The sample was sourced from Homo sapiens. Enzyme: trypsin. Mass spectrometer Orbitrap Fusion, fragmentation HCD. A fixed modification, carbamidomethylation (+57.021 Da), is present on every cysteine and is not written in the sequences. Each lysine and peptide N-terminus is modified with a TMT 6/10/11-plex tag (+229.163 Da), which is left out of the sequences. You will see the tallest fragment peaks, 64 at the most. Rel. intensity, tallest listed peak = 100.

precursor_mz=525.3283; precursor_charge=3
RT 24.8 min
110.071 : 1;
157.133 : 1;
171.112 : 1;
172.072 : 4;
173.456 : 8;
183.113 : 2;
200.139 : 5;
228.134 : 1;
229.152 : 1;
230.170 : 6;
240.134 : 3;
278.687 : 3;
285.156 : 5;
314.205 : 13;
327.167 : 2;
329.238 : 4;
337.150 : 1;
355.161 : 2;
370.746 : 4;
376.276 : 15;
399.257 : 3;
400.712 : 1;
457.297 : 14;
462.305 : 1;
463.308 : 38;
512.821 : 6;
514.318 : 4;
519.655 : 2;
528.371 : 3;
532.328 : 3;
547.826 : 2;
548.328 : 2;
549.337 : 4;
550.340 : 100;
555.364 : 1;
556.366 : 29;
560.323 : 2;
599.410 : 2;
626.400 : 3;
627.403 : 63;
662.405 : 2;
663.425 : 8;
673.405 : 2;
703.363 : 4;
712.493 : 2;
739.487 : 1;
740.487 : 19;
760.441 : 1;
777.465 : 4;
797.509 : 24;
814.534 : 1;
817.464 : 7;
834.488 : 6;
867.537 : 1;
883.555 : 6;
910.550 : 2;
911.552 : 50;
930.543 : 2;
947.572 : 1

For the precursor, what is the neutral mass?
1572.963 Da, obtained as 3 × (m/z − 1.00728).

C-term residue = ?
Residue: lysine (K).

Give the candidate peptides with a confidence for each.
VQVALGNISSK, firm

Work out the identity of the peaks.
171.112 [internal VA], 172.072 [internal GN], 200.139 [internal QV-CO], 228.134 [internal QV], 230.170 [tag ion], 285.156 [internal LGN], 329.238 [b1], 376.276 [y1], 457.297 [b2], 463.308 [y2], 519.655 [precursor-NH3^3+], 528.371 [a3], 532.328 [y3-H2O], 550.340 [y3], 556.366 [b3], 599.410 [a4], 627.403 [b4], 663.425 [y4], 712.493 [a5], 740.487 [b5], 760.441 [y5-NH3], 777.465 [y5], 797.509 [b6], 817.464 [y6-NH3], 834.488 [y6], 883.555 [a7], 911.552 [b7], 930.543 [y7-NH3], 947.572 [y7]

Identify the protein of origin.
Dynactin subunit 3 (DCTN3, O75935), residues 40 to 50.

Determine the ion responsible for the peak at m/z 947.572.
The identity of the m/z 947.572 peak is y7: the last 7 residues (LGNISSK), charge 1+.